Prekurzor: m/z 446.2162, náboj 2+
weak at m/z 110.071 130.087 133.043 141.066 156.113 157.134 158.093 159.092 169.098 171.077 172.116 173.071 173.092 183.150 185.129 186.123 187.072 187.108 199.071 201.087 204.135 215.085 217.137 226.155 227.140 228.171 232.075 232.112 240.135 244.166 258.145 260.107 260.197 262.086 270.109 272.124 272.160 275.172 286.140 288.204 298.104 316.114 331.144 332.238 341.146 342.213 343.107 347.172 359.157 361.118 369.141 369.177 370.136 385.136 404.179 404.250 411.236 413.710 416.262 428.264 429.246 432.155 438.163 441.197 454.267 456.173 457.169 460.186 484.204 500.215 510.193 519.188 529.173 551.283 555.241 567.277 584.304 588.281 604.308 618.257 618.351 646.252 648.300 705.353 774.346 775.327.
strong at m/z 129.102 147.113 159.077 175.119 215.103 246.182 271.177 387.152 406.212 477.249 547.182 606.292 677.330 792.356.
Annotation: 129.102 is y(1)-H2O, 130.087 is y(1)-NH3, 133.043 is imm. C(cam), 147.113 is y(1), 159.077 is internal N[Deamidated]A-CO, 173.092 is internal AE-CO, 187.072 is internal N[Deamidated]A, 187.108 is a(2), 201.087 is internal AE, 215.103 is b(2), 228.171 is y(2)-H2O, 232.075 is internal AC[Carbamidomethyl], 232.112 is internal C[Carbamidomethyl]V-CO, 246.182 is y(2), 258.145 is a(3), 260.107 is internal C[Carbamidomethyl]V, 272.124 is internal AEA, 286.140 is b(3), 298.104 is internal N[Deamidated]AE-H2O, 316.114 is internal N[Deamidated]AE, 331.144 is internal AC[Carbamidomethyl]V, 343.107 is internal EAC[Carbamidomethyl]-H2O, 361.118 is internal EAC[Carbamidomethyl], 387.152 is internal N[Deamidated]AEA, 406.212 is y(3), 432.155 is internal AEAC[Carbamidomethyl], 460.186 is internal EAC[Carbamidomethyl]V, 477.249 is y(4), 588.281 is y(5)-H2O, 606.292 is y(5), 618.257 is a(6), 646.252 is b(6), 677.330 is y(6), 774.346 is y(7)-H2O, 775.327 is y(7)-NH3, 792.356 is y(7)
Best match: VN[Deamidated]AEAC[Carbamidomethyl]VK - secure
Monoisotopic mass: 890.4168 Da
Intensity explained: 61%
Backbone bonds with an ion: 7 of 7
Protein: Titin (TTN, Q8WZ42)
Residues: 29230-29237
Protein's organism: Homo sapiens
Observed mass: 890.418 Da
Order not shown by the fragments: none

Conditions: The biological source of the sample is Homo sapiens. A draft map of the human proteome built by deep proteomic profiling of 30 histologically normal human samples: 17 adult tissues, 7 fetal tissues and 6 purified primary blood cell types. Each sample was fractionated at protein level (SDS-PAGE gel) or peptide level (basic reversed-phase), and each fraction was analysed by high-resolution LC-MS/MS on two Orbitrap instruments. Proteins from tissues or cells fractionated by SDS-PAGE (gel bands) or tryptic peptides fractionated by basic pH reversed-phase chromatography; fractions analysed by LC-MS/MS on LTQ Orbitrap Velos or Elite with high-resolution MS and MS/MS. Conditions of this sample: clinical group: histologically normal; time: adult; material: heart; extract: SDS-PAGE gel protein fractionation; method: gel fractionation, LTQ Orbitrap Elite; fraction: 02. The protease here was trypsin. Precursors were fragmented using HCD.